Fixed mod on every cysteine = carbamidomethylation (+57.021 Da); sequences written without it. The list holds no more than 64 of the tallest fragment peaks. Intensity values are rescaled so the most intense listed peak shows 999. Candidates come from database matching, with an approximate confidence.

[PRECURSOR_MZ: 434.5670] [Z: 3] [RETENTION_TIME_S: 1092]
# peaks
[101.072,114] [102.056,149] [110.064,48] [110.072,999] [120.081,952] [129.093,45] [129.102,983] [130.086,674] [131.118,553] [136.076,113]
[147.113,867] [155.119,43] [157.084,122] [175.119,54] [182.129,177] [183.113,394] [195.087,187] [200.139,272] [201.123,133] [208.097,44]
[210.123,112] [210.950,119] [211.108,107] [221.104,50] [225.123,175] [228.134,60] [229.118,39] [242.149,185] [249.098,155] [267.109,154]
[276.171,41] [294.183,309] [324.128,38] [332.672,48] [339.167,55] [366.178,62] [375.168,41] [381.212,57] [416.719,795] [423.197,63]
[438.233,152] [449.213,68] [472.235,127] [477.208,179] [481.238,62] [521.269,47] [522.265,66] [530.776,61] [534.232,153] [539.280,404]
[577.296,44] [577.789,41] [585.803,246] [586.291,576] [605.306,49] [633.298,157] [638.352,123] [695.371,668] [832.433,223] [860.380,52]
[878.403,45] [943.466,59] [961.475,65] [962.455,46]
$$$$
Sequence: IQVEHGVTGSFK
Confidence: confident, 99%
Competing matches: n/a
Chemical formula: C58H92N16O18
Cleavages seen: 10 of 11
Source protein: Phosphatidylinositol 4-phosphate 3-kinase C2 domain-containing subunit beta (PIK3C2B, O00750)
Protein positions: 1141-1152
Taxon: Homo sapiens
Peak assignments: 101.072 immonium Q | 102.056 immonium E | 110.072 immonium H | 120.081 immonium F | 129.102 y1-H2O | 130.086 y1-NH3 | 147.113 y1 | 183.113 int VT-H2O | 195.087 int HG | 200.139 int QV-CO | 201.123 int VT | 211.108 y4-NH3^2 | 225.123 b2-NH3 | 228.134 int QV | 229.118 int VE | 242.149 b2 | 249.098 int EH-H2O | 267.109 int EH | 276.171 y2-H2O | 294.183 y2 | 324.128 int EHG | 332.672 b6^2 | 366.178 int VEH | 381.212 y3 | 416.719 y8^2 | 423.197 int VEHG | 438.233 y4 | 472.235 y9-H2O^2 | 481.238 y9^2 | 521.269 y5-H2O | 530.776 y10^2 | 539.280 y5 | 585.803 y11-H2O^2 | 586.291 y11-NH3^2 | 638.352 y6 | 695.371 y7 | 832.433 y8 | 943.466 y9-H2O | 961.475 y9

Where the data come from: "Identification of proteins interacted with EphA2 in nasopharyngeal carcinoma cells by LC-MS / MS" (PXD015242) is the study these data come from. Taxonomy: Homo sapiens. The sample: strain: 5-8F nasopharyngeal carcinoma cell line; material: cell lysate; health: nasopharyngeal carcinoma; extract: anti-EphA2 co-immunoprecipitate, SDS-PAGE in-gel tryptic digest. The digesting enzyme was trypsin. Instrument and fragmentation method: Q Exactive, HCD.